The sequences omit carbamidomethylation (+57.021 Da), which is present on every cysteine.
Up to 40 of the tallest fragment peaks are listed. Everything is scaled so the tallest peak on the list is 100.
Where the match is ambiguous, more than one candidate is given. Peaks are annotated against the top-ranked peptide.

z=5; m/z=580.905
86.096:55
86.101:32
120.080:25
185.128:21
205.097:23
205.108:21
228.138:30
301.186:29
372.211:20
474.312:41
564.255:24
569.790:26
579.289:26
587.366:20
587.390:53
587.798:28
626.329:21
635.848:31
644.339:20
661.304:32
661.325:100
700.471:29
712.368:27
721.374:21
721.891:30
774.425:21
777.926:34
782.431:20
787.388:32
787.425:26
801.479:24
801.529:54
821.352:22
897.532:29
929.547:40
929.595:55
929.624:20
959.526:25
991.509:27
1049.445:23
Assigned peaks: 661.325 (y6+), 86.096 (immonium L/I), 777.926 (b16++), 228.138 (b2+), 587.798 (b12++), 712.368 (b15-H2O++), 579.289 (b12-NH3++), 564.255 (y5+), 1049.445 (y9+), 821.352 (y7+), 721.374 (b15++), 774.425 (b8-H2O+), 644.339 (b13++)
Candidate sequences:
#1 QVASHVGLHSASIPGILALDLCPSDTNK: 0.90
PTMs: only the fixed ones | Elemental formula: C125H206N36O41S | Cleavages seen: 9 of 27 | Protein match: Pre-mRNA-processing factor 19 (PRPF19, Q9UMS4) | Protein positions: 209-236 | Taxon: Homo sapiens | Neutral mass: 2899.489 Da | Order not fixed by the main ion series: Q1-V2, A3-S12, P14-G15, L17-L19, D20-L21, S24-K28

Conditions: The specimen is from Homo sapiens. Recorded for this sample: material: induced pluripotent stem cells; strain: 32R1-P32. The enzyme used for digestion was trypsin. Mass spectrometer used: TripleTOF 5600.